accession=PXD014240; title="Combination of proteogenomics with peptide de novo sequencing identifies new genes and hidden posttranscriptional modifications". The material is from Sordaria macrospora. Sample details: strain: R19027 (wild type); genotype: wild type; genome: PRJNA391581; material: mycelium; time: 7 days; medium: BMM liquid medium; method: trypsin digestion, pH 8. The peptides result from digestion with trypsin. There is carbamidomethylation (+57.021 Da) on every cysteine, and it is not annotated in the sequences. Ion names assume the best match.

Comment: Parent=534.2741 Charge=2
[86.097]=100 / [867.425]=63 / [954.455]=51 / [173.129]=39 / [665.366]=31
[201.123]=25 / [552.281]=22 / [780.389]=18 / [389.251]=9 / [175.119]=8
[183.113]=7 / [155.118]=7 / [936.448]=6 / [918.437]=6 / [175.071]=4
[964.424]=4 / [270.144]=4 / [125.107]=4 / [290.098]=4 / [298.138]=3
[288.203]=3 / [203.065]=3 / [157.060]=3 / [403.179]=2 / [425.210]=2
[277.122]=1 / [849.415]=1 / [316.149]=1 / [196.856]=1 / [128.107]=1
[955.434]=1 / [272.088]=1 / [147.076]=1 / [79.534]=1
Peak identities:
175.119	y(1)+ +R
288.203	y(2)+ +L
389.251	y(3)+ +T
552.281	y(4)+ +M(diox)
665.366	y(5)+ +L
780.389	y(6)+ +D
867.425	y(7)+ +S
954.455	y(8)+ +S
201.123	b(2)+ +LS
403.179	b(4)+ +SD
849.415	y(7)-H2O+
425.210	y(7)-H2O++
936.448	y(8)-H2O+
183.113	b(2)-H2O+
270.144	b(3)-H2O+
173.129	a(2)+
147.076	SS-CO internal
157.060	SS-H2O internal
175.071	SS internal
203.065	SD internal
272.088	SSD-H2O internal
277.122	LM(diox) internal
290.098	SSD internal
298.138	SDL-H2O internal
316.149	SDL internal
86.097	L/I immonium
Best hit: LSSDLM(diox)TLR (prob. 90%)
Theoretical neutral mass: 1066.5329 Da
Error: +0.7 ppm
Share of listed intensity explained: 94%
Cleavages seen: 8 of 8
Protein match: Linoleate diol synthase (SMACR_09193, A0A8S9A3N1)
Residues: 95-103